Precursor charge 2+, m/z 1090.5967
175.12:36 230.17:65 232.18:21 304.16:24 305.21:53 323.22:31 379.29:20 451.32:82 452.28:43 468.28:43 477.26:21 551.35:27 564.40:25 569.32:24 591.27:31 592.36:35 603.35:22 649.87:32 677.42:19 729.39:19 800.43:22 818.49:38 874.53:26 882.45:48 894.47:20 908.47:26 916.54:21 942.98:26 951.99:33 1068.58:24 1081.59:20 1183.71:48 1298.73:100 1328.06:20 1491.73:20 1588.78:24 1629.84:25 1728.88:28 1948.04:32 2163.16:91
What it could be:
1. (tmtpro)-FVSEDDRNTFTLK(tmtpro) [0.99]
Modifications: a TMTpro tag on the N-terminus and a TMTpro tag on K13 | Elemental formula: C85[13C]14H156N20[15N]4O30 | Monoisotopic mass: 2179.1770 Da | Cleavages seen: 6 of 12 | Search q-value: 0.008 | Protein match: Heat shock 70 kDa protein 4 (Hspa4, Q61316) | Precursor neutral mass: 2179.179 Da | Residues the ladder does not order: S3-D5, R7-T11
Fragment ions:
ion	m/z
cleaved tag	305.21
y1	451.32
b1	452.28
b2	551.35
y2	564.40
y7(2+)	592.36
y8(2+)	649.87
b5	882.45
precursor-H2O(2+)	1081.59
y7	1183.71
y8	1298.73
y11	1629.84

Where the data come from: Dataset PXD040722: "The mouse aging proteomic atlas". The sample was sourced from Mus musculus. Sample conditions: strain: C57BL/6J; genotype: wild type; mixed in run: ages 6, 15, 24 and 30 months. For digestion, trypsin was used. Analysis was carried out on Orbitrap Fusion Lumos.